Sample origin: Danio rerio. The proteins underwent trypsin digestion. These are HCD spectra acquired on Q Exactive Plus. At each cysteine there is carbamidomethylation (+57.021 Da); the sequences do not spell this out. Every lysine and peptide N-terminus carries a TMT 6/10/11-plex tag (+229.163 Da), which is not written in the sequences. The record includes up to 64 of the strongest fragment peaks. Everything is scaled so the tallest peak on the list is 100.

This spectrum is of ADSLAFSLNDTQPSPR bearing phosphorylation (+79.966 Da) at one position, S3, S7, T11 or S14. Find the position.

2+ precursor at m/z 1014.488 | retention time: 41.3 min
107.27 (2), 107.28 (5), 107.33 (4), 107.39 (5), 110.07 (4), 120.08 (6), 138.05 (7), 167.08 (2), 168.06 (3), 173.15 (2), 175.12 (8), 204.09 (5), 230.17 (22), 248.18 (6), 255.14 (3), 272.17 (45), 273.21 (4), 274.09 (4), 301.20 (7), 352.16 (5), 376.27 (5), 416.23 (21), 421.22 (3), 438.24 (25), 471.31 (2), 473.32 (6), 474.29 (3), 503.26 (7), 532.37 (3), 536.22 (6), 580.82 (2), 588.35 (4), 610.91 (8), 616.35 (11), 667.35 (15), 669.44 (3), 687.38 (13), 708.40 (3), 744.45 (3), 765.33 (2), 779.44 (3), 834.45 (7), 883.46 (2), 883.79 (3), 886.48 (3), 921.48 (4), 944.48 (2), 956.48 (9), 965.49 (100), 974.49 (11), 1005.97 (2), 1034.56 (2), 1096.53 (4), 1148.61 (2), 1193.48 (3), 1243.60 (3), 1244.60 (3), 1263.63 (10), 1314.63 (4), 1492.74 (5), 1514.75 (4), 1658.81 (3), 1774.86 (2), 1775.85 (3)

The location is S14: ADSLAFSLNDTQPS[Phospho]PR. The fragment evidence, y4 at 536.22 and b12 at 1492.74, agrees with S14 but not with T11. The ions y4 at 536.22, b10 at 1263.63 and b12 at 1492.74 fit S14 and not S7. There is a fit between b4 at 616.35, b5 at 687.38 and b10 at 1263.63 and S14, and none between b4 at 616.35, b5 at 687.38 and b10 at 1263.63 and S3.

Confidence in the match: 0.99
Identified fragments:
imm(F) 120.08
y1 175.12
whole tag 230.17
y2-NH3 255.14
y2 272.17
a1 273.21
b1 301.20
b2 416.23
y4-H3PO4 438.24
b3 503.26
y4 536.22
a4 588.35
b4 616.35
y6-H3PO4 667.35
b5 687.38
y6 765.33
b6 834.45
b7 921.48
precursor-H3PO4(2+) 965.49
precursor-NH3(2+) 1005.97
b8 1034.56
y10-H3PO4 1096.53
b9 1148.61
y11-H3PO4 1243.60
y11-H3PO4 M+1 1244.60
b10 1263.63
y12-H3PO4 1314.63
b12 1492.74
y14-H3PO4 1514.75
b14-H3PO4 1658.81